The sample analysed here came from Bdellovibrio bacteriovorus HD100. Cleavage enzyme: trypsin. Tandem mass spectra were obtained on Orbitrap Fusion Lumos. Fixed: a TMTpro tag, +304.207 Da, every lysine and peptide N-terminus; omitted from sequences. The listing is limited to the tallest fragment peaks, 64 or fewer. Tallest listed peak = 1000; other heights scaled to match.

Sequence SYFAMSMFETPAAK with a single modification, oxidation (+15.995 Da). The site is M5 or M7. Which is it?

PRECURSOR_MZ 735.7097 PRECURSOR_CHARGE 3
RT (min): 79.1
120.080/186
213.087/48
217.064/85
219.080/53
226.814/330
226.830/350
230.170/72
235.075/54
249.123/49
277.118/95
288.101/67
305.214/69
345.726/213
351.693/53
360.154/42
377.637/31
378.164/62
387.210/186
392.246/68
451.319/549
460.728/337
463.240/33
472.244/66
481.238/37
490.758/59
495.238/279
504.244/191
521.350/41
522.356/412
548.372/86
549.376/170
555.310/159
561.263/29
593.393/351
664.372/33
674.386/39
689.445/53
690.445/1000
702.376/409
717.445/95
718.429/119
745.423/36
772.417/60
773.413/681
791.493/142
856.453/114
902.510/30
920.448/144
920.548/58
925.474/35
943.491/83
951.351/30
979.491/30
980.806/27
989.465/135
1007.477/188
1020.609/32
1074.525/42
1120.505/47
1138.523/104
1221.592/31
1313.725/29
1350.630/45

The modification is located at M5, i.e. SYFAM[Oxidation]SMFETPAAK. Localization to M5 is in line with b5 at 920.448 and b6 at 1007.477; localization to M7 is not.

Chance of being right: 0.99
What each peak is:
| m/z | ion |
|---|---|
| 120.080 | imm F |
| 217.064 | internal-M[Oxidation]S-H2O |
| 219.080 | internal-AM[Oxidation] |
| 235.075 | internal-M[Oxidation]S |
| 249.123 | internal-FE-CO |
| 277.118 | internal-FE |
| 305.214 | cleaved tag |
| 345.726 | y4^2 |
| 360.154 | internal-FET-H2O |
| 378.164 | internal-FET |
| 392.246 | b1 |
| 451.319 | y1 |
| 522.356 | y2 |
| 555.310 | b2 |
| 593.393 | y3 |
| 674.386 | a3 |
| 690.445 | y4 |
| 702.376 | b3 |
| 745.423 | a4 |
| 773.413 | b4 |
| 791.493 | y5 |
| 856.453 | b5-CH4SO |
| 920.448 | b5 |
| 979.491 | a6 |
| 989.465 | b6-H2O |
| 1007.477 | b6 |
| 1074.525 | b7-CH4SO |
| 1120.505 | b7-H2O |
| 1138.523 | b7 |
| 1221.592 | b8-CH4SO |
| 1350.630 | b9-CH4SO |